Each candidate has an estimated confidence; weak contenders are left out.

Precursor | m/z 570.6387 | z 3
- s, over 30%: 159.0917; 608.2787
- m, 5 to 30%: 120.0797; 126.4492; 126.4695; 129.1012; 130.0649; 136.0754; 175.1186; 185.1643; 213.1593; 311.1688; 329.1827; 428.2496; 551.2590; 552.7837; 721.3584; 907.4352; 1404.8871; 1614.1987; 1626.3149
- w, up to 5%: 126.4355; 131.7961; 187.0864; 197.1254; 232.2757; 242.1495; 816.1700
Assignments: y1 175.12, y5 551.26, y6 608.28, y7 721.36, y8 907.44, b2 213.16, a2 185.16, int(VTQ-18) 311.17, int(VTQ) 329.18, int(VVTQ) 428.25, imm F 120.08, imm Y 136.08, imm W 159.09
Plausible peptides:
1. LVVTQVYWIGGFGDR	probable, 90%
Chemical formula: C81H120N20O21
Monoisotopic mass: 1708.8937 Da
Mass error: +0.3 ppm
Share of listed intensity explained: 78%
Cleavages seen: 6 of 14
Observed mass: 1708.894 Da

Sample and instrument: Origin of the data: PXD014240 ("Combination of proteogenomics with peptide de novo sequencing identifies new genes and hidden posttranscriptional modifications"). The sample material stems from Sordaria macrospora. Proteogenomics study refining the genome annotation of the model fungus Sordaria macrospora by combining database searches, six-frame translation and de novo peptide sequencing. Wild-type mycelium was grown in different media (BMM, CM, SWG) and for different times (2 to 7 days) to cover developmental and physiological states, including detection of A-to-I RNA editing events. Sample conditions: strain: R19027 (wild type); genotype: wild type; genome: PRJNA391581; material: mycelium; time: 7 days; medium: BMM liquid medium; method: trypsin digestion, pH 8. Proteins were cut into peptides with trypsin.